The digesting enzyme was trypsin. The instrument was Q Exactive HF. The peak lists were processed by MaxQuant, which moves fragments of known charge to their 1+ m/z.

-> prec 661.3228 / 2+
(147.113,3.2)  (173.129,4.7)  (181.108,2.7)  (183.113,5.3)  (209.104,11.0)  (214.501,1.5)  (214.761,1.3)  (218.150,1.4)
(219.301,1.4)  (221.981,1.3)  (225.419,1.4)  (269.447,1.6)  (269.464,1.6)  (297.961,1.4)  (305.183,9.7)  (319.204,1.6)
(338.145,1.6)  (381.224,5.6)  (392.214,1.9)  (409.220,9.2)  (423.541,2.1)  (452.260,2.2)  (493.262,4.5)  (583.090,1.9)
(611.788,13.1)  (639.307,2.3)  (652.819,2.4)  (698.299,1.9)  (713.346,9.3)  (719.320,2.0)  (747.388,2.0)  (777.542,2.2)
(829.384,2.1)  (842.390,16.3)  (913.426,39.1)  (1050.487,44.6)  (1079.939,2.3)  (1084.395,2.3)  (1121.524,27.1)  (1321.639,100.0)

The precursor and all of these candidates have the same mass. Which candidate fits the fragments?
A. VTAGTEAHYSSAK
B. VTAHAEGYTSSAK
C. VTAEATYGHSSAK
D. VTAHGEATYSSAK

Candidate B. Per candidate, the matched b and y ions number 7 for A, 13 for B, 7 for C and 9 for D.

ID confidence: 0.99
Peak labels:
1321.639 p
1050.487 y10
913.426 y9
1121.524 y11
842.390 y8
611.788 y12^2
209.104 internal AH
305.183 y3
713.346 y7
409.220 b4
381.224 a4
183.113 b2-H2O
173.129 a2
493.262 y5
147.113 y1
181.108 internal AH-CO
829.384 b8
392.214 y4
338.145 internal HAE
218.150 y2